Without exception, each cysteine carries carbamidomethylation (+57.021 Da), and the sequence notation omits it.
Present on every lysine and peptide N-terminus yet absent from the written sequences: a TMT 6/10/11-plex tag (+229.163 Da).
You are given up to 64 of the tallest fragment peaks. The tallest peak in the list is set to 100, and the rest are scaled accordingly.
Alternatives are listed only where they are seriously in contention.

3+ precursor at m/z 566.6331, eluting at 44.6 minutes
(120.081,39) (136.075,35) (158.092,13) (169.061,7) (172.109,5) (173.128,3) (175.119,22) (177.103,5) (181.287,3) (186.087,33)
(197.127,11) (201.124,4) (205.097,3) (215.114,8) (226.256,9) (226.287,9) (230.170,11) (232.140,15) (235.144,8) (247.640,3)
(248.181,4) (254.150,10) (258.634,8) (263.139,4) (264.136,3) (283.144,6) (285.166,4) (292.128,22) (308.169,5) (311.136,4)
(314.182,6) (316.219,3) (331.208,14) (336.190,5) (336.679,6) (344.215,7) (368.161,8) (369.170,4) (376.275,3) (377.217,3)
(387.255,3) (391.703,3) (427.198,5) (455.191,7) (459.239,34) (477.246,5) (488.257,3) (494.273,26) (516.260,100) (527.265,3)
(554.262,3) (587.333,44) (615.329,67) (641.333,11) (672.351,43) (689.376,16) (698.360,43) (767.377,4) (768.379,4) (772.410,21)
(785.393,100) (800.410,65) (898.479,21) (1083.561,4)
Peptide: NDGVGQISGFYVGR
Probability correct: 0.99
Close rivals: none
PTMs: only the fixed ones; Chemical formula: C72[13C]4H117N20[15N]O23; Calculated mass: 1696.8736 Da; Bond coverage: 13 of 13; Organism: Homo sapiens; Observed mass: 1696.877 Da; Order not shown by the fragments: none
Matched peaks:
m/z 120.081: Imm-F
m/z 136.075: Imm-Y
m/z 158.092: y1-NH3
m/z 173.128: IS-CO internal
m/z 175.119: y1
m/z 177.103: GF-CO internal
m/z 186.087: GQ internal
m/z 201.124: IS internal
m/z 205.097: GF internal
m/z 215.114: y2-NH3
m/z 230.170: whole tag
m/z 232.140: y2
m/z 235.144: YV-CO internal
m/z 247.640: y4++
m/z 263.139: YV internal
m/z 283.144: FY-CO internal
m/z 292.128: SGF internal
m/z 311.136: FY internal
m/z 314.182: y3-NH3
m/z 316.219: a1
m/z 331.208: y3
m/z 344.215: b1
m/z 368.161: GFY internal
m/z 455.191: SGFY internal
m/z 459.239: b2
m/z 477.246: y4-NH3
m/z 494.273: y4
m/z 516.260: b3
m/z 587.333: a4
m/z 615.329: b4
m/z 641.333: y5
m/z 672.351: b5
m/z 698.360: y6
m/z 767.377: y7-H2O
m/z 772.410: a6
m/z 785.393: y7
m/z 800.410: b6
m/z 898.479: y8
m/z 1083.561: y10

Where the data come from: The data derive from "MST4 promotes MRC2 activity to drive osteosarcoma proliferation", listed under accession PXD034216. Sample species: Homo sapiens. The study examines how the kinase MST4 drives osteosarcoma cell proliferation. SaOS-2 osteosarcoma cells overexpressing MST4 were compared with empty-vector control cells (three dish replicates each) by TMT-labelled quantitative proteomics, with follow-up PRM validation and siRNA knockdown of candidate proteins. Experimental condition: strain: SaOS-2; material: osteosarcoma cells; tmt mix: MST4 overexpression and empty vector control, three replicates each. The proteins were cleaved with trypsin. MS2 spectra: HCD, acquired on Orbitrap Fusion.